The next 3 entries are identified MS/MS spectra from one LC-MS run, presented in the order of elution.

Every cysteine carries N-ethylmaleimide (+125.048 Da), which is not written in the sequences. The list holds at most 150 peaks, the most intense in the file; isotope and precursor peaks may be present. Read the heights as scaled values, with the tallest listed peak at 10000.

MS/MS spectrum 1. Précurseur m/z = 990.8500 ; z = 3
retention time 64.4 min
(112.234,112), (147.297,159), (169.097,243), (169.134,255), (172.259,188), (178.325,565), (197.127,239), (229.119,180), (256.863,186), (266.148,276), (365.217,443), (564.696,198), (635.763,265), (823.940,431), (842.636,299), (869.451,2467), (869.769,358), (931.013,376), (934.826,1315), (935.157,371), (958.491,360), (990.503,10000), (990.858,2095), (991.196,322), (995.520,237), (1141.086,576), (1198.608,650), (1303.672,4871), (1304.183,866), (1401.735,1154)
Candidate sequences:
* PAPVPLDQYETLGPRPGQPGQTALPSAGR (90%)
Monoisotopic mass: 2969.5359 Da
Stretches of unproven order: P1-A2, P5-L6, Q8-Y9, T11-L12, G13-R29
Interpreted peaks: 823.940 y(17)++, 931.013 y(19)++, 995.520 y(20)++, 1141.086 y(22)++, 1198.608 y(23)++, 1303.672 y(25)++, 1401.735 y(27)++, 934.826 y(27)+++, 169.097 b(2), 266.148 b(3), 365.217 b(4), 990.858 prec+++, 169.134 int(PV-CO), 197.127 int(PV), 229.119 int(LD), 935.157 y(27)+++ M+1, 991.196 prec+++ M+1, 1304.183 y(25)++ M+1

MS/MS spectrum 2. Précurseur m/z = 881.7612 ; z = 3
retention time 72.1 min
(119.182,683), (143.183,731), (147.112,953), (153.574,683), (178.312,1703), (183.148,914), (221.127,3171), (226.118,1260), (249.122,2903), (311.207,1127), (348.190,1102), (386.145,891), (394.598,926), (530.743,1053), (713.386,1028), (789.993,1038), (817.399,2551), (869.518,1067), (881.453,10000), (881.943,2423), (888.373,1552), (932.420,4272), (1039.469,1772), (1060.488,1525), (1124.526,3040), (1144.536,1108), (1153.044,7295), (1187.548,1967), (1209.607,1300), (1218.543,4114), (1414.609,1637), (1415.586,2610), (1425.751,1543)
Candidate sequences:
* AGPLGGLFRPDNMVSAQN(+0.98)GAGNNWAK (85%)
Monoisotopic mass: 2642.2660 Da
Stretches of unproven order: A1-P3, G6-L7, R9-V14, S15-A16, G19-A25
Interpreted peaks: 147.112 y(1), 817.399 y(8), 932.420 y(9), 1060.488 y(10), 530.743 y(10)++, 1218.543 y(12), 1039.469 y(19)++, 1124.526 y(21)++, 1153.044 y(22)++, 1209.607 y(23)++, 226.118 b(3), 713.386 b(8), 1425.751 b(14), 1144.536 y(22)-NH3++

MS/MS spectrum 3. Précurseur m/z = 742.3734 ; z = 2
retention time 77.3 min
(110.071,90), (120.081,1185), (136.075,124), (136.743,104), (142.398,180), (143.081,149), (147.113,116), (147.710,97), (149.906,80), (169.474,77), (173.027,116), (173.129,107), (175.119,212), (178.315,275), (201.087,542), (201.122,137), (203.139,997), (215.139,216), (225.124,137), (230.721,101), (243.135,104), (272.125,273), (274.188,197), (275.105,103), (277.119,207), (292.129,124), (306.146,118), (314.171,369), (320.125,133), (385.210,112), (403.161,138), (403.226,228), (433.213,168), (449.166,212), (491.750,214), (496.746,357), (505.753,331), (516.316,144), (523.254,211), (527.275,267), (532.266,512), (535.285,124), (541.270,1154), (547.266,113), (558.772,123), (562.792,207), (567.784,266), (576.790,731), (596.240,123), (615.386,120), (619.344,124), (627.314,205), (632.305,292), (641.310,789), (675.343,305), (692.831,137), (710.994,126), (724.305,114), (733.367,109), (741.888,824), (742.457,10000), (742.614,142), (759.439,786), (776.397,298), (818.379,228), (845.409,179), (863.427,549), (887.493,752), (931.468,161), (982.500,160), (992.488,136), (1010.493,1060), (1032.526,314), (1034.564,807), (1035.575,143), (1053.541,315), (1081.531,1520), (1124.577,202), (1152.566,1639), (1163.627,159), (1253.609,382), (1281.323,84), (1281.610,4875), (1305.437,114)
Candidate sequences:
* FREELTSFAAELA (99%)
Monoisotopic mass: 1482.7355 Da
Peptide ends: one end was not made by the enzyme
Stretches of unproven order: F1-E3, E4-L5, L12-A13
Interpreted peaks: 203.139 y(2), 433.213 b(3), 675.343 b(5), 776.397 b(6), 863.427 b(7), 1010.493 b(8), 505.753 b(8)++, 1081.531 b(9), 541.270 b(9)++, 1152.566 b(10), 576.790 b(10)++, 1281.610 b(11), 641.310 b(11)++, 314.171 y(3)-H2O, 385.210 y(4)-H2O, 845.409 b(7)-H2O, 992.488 b(8)-H2O, 496.746 b(8)-H2O++, 532.266 b(9)-H2O++, 567.784 b(10)-H2O++, 632.305 b(11)-H2O++, 982.500 a(8), 1053.541 a(9), 1124.577 a(10), 733.367 prec-H2O++, 143.081 int(AA), 201.087 int(AE), 215.139 int(LT), 225.124 int(EL-H2O), 243.135 int(EL), 272.125 int(AAE), 306.146 int(SFA), 120.081 imm. F

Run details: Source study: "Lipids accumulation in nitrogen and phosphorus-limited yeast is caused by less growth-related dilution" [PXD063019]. Species in the dataset: Yarrowia lipolytica and Rhodotorula toruloides. Experimental condition: strain: IFO0880; material: cells; method: label-free data-dependent acquisition, Orbitrap Fusion Lumos. Protease for the digest: trypsin. Ions fragmented via HCD.